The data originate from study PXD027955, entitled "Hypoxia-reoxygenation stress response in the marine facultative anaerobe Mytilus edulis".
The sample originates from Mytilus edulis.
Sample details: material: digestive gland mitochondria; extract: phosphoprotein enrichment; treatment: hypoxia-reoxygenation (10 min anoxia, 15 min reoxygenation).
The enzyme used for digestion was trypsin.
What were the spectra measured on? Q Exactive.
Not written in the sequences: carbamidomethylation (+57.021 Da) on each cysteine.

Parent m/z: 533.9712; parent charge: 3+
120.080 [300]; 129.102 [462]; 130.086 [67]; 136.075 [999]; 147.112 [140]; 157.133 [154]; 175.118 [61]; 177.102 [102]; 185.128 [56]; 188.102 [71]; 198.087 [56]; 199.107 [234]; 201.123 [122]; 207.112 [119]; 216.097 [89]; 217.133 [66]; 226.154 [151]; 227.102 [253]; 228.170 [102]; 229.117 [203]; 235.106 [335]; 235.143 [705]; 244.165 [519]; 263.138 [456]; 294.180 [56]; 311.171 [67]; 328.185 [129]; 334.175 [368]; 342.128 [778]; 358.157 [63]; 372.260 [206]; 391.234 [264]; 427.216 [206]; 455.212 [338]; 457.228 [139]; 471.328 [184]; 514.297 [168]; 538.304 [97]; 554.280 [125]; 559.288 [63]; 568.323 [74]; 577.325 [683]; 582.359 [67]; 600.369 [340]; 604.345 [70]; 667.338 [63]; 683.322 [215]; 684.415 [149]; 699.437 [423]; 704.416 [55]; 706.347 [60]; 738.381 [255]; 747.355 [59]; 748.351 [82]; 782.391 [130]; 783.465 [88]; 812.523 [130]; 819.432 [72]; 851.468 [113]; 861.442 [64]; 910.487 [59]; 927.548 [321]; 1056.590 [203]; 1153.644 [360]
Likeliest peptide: VYALPEDIVEVKPK - secure
Chemical formula: C75H122N16O22
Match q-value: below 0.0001
Protein: PLS3 (MEDL_23495, A0A8S3RSA0)
Taxon: Mytilus edulis
Peak labels:
129.102	y1-H2O
130.086	y1-NH3
136.075	imm Y
147.112	y1
157.133	AL-CO internal
185.128	AL internal
199.107	PE-CO internal
201.123	DI-CO internal
207.112	YA-CO internal
226.154	y2-H2O
227.102	PE internal
228.170	VK internal
229.117	DI internal
235.106	YA internal
235.143	a2
244.165	y2
263.138	b2
328.185	DIV internal
334.175	b3
342.128	PED internal
358.157	EDI internal
372.260	y3
455.212	LPED internal
457.228	EDIV internal
471.328	y4
554.280	PEDIV internal
568.323	y10-H2O^2
577.325	y10^2
582.359	y5-H2O
600.369	y5
683.322	PEDIVE internal
699.437	y6
812.523	y7
927.548	y8
1056.590	y9
1153.644	y10